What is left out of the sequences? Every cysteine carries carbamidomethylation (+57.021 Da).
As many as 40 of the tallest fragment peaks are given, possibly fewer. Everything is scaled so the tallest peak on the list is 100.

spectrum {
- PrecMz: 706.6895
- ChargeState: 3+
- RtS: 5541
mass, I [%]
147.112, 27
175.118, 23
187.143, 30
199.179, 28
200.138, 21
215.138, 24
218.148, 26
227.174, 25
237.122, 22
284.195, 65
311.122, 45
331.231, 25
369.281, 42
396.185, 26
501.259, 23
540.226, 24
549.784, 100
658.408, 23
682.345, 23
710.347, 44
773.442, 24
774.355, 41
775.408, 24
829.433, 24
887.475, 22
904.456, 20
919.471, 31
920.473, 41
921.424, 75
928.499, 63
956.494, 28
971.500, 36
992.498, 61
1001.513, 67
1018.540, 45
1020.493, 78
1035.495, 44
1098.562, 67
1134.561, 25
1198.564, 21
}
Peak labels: y1+ at 147.112, y7+ at 775.408, y8+ at 904.456, y9+ at 1001.513, y9++ at 501.259, y10+ at 1098.562, y10++ at 549.784, b6+ at 774.355, b7+ at 921.424, b8+ at 1020.493, b8-CH4SO+ at 956.494, a8+ at 992.498, internal-VAL at 284.195, internal-PPESE at 540.226
Putative peptide: M(+15.99)FPRPEFVPPESEVALEK
Confidence: 90%
PTMs: oxidation on M1; Formula: C97H148N22O29S; Precursor error: -1.7 ppm; Intensity explained: 47%; Bond coverage: 7 of 17; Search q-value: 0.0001; Observed mass: 2117.047 Da

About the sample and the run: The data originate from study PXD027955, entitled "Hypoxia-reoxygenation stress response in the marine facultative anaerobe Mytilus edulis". Sample source (organism): Mytilus edulis. Sample conditions: material: digestive gland mitochondria; extract: phosphoprotein enrichment; treatment: hypoxia-reoxygenation (10 min anoxia, 15 min reoxygenation). Protease: trypsin. MS used: Q Exactive.